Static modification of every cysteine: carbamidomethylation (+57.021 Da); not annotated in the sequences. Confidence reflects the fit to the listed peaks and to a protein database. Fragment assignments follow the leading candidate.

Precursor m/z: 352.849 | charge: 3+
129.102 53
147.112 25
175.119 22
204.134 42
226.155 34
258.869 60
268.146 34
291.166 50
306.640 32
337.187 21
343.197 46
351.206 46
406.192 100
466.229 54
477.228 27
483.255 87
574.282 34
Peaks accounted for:
- 147.112: y1 +K
- 204.134: y2 +G
- 291.166: y3 +S
- 406.192: y4 +D
- 477.228: y5 +A
- 574.282: y6 +P
- 226.155: b2 +KP
- 483.255: b4 +EQ
- 129.102: y1-H2O
- 337.187: b3-H2O
- 466.229: b4-NH3
Hits:
#1 KPEQPADSGK	99%
Mods: none
Calculated mass: 1055.5247 Da
Share of listed intensity explained: 69%
Bonds covered: 7 of 9
Neutral mass: 1055.525 Da
Residues the ladder does not order: K1-P2, E3-Q4

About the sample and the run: Conditions of this sample: material: biological traces on historical clothing; extract: SDS-PAGE single band, trypsin digest. Proteins were cut into peptides with trypsin. Mass spectrometer used: Orbitrap Astral.